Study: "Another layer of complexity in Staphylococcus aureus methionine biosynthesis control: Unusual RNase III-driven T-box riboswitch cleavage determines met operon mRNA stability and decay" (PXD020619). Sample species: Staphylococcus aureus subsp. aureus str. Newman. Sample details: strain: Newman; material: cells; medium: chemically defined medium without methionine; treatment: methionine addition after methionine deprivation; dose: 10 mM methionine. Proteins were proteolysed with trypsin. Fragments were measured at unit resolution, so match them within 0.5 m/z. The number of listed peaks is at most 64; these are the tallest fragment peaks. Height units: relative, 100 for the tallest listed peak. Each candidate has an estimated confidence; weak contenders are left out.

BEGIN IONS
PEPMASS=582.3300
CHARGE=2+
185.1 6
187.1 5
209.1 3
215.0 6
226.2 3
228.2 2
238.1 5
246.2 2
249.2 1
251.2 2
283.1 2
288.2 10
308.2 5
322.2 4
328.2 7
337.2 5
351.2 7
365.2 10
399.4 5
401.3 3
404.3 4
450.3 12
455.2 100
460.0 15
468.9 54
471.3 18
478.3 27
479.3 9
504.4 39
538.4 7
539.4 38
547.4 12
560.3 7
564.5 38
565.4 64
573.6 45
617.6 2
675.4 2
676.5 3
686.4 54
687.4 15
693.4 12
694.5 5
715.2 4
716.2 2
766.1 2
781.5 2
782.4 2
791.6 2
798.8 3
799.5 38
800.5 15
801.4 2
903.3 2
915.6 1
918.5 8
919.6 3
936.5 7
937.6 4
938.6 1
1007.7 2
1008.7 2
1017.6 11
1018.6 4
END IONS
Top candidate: GVAHLTNPQVK
Estimated probability: 99%
Runners-up: -
PTMs: none; Formula: C51H86N16O15; Theoretical neutral mass: 1162.6459 Da; Mass error: -0.4 ppm; Matched intensity: 52%; Bond coverage: 7 of 10; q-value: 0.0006; Protein match: Uncharacterized protein (NWMN_0860, A0A0H3K7T7); Residues: 510-520; Observed mass: 1162.645 Da
Peak annotations:
246.2 y2 +VK
471.3 y4 +PQ
686.4 y6 +TN
799.5 y7 +L
936.5 y8 +H
468.9 y8^2
1007.7 y9 +A
504.4 y9^2
365.2 b4
478.3 b5 +L
693.4 b7 +TN
1017.6 b10 +PQV
675.4 b7-H2O
676.5 b7-NH3
337.2 a4
450.3 a5
460.0 b9^2 or y8-H2O^2
573.6 parent-H2O^2
479.3 b5 13C
687.4 y6 13C
694.5 b7 13C
800.5 y7 13C
937.6 y8 13C
1018.6 b10 13C